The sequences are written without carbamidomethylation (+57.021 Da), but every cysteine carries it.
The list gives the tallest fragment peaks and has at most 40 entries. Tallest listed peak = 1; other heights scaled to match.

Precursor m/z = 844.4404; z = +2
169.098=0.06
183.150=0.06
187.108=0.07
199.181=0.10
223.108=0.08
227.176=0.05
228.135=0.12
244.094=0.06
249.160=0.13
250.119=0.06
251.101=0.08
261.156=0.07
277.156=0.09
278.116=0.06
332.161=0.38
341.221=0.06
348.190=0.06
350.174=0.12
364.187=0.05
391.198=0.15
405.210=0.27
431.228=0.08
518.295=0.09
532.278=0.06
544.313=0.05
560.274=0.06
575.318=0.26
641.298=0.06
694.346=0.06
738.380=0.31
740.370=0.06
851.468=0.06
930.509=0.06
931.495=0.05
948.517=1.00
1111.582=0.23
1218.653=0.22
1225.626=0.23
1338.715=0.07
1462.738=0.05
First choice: VSYLNYPIYGIGSNK (very high, 99%)
Modified residues: none
Calculated monoisotopic mass: 1686.8617 Da
Intensity explained: 85%
Cleavages seen: 12 of 14
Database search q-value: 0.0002
Residues the ladder does not order: V1-S2, N14-K15
Ions assigned:
- y9, 948.517
- b3-H2O, 332.161
- y7, 738.380
- y4, 405.210
- y6, 575.318
- y10, 1111.582
- y11, 1225.626
- int YLN, 391.198
- int YL-CO, 249.160
- int LN, 228.135
- b3, 350.174
- y5, 518.295
- int YL, 277.156
- int SY-CO, 223.108
- int PIYG, 431.228
- int SY, 251.101
- y12, 1338.715
- y2, 261.156
- b2, 187.108
- y9-H2O, 930.509
- b6, 740.370
- b5-NH3, 560.274
- int NY, 278.116
- b2-H2O, 169.098
- int NY-CO, 250.119
- y8, 851.468
- y3, 348.190
- y9-NH3, 931.495
- int PIYGI, 544.313
- int SYL, 364.187

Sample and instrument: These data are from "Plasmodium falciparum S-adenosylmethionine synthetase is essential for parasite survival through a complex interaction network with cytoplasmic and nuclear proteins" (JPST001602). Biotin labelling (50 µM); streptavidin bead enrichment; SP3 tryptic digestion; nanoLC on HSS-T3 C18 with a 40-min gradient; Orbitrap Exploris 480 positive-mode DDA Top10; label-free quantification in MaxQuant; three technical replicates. Conditions of this sample: organism: Plasmodium falciparum; strain: NF54; extract: streptavidin pull-down of biotinylated proteins; method: nanoLC-MS/MS Orbitrap Exploris 480 DDA positive mode. The digesting enzyme was trypsin. For these spectra the fragmentation method was HCD.